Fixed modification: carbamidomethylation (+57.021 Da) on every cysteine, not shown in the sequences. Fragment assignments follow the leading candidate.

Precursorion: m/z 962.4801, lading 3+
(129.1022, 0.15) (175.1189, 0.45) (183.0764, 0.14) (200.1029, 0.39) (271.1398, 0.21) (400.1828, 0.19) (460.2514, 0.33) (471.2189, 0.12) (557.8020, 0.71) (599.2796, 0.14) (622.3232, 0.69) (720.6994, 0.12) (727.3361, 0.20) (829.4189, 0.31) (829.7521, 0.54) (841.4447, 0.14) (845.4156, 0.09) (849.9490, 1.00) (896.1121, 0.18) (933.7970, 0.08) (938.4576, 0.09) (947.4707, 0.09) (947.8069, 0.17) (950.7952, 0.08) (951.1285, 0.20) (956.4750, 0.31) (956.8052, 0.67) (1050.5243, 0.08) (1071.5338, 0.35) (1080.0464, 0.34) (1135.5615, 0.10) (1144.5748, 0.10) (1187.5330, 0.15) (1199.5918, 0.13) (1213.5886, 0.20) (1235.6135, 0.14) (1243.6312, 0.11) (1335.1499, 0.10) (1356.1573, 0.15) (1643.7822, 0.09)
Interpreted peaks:
175.1189  y1+ +R
460.2514  y4+ +VGE
845.4156  y8+
557.8020  y10++ +LR
1243.6312  y11+ +E
622.3232  y11++
849.9490  y15++
1080.0464  y19++
896.1121  y24+++
200.1029  b2+ +AQ
271.1398  b3+ +A
400.1828  b4+ +E
471.2189  b5+ +A
599.2796  b6+ +Q
727.3361  b7+ +Q
1187.5330  b11+
1213.5886  b22++
1356.1573  b25++ +VGE
1071.5338  y19-NH3++
1135.5615  y20-NH3++
1199.5918  y21-NH3++
1335.1499  y24-NH3++
183.0764  b2-NH3+
956.4750  prec-H2O+++
956.8052  prec-NH3+++
Top candidate: AQAEAQQPTFDALRDELRGAQEVGER
Match confidence: highly likely, 90%
Mods: none | Monoisotopic mass: 2884.4064 Da | Mass error: +4.2 ppm | Explained intensity: 76% | Bonds covered: 12 of 25 | Protein: Plectin (PLEC, Q15149) | Protein positions: 1274-1299

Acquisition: Taxonomy: Homo sapiens. Experimental condition: clinical group: histologically normal; time: fetal; material: ovary; extract: basic reversed-phase peptide fractionation; method: basic reversed-phase fractionation, LTQ Orbitrap Velos; fraction: 05. Digestion enzyme: trypsin. Ion dissociation was performed by HCD.